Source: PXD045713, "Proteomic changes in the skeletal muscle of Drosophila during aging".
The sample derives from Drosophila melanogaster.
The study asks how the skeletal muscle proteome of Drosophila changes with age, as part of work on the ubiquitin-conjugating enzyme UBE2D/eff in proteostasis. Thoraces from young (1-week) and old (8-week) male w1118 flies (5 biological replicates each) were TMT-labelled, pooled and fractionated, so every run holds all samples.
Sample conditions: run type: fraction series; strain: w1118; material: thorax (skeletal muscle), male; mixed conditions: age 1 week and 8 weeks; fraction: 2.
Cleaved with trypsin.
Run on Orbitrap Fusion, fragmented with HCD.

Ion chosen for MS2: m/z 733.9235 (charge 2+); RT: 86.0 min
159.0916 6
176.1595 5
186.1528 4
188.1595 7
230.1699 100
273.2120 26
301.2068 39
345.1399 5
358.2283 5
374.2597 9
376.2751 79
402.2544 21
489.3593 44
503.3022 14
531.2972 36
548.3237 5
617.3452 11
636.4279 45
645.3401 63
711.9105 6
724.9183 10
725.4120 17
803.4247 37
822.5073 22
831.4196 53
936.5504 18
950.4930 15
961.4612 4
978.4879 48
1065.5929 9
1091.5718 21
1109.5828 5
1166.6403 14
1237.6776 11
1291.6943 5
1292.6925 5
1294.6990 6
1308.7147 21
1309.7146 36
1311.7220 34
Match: [TMT6plex]-ATENWFIK[TMT6plex] [very strong]
Modifications: a TMT 6/10/11-plex tag on the N-terminus and a TMT 6/10/11-plex tag on K8; Theoretical neutral mass: 1465.8335 Da; Precursor error: -0.7 ppm; Neutral mass: 1465.832 Da; Order taken from the database: none
Fragment annotation:
159.0916 6 W immonium
176.1595 5 none
186.1528 4 none
188.1595 7 none
230.1699 100 whole tag
273.2120 26 a1
301.2068 39 b1
345.1399 5 int(TEN)
358.2283 5 none
374.2597 9 a2
376.2751 79 y1
402.2544 21 b2
489.3593 44 y2
503.3022 14 a3
531.2972 36 b3
548.3237 5 none
617.3452 11 a4
636.4279 45 y3
645.3401 63 b4
711.9105 6 none
724.9183 10 precursor-H2O(2+)
725.4120 17 precursor-NH3(2+)
803.4247 37 a5
822.5073 22 y4
831.4196 53 b5
936.5504 18 y5
950.4930 15 a6
961.4612 4 b6-NH3
978.4879 48 b6
1065.5929 9 y6
1091.5718 21 b7
1109.5828 5 none
1166.6403 14 y7
1237.6776 11 none
1291.6943 5 none
1292.6925 5 none
1294.6990 6 none
1308.7147 21 none
1309.7146 36 none
1311.7220 34 none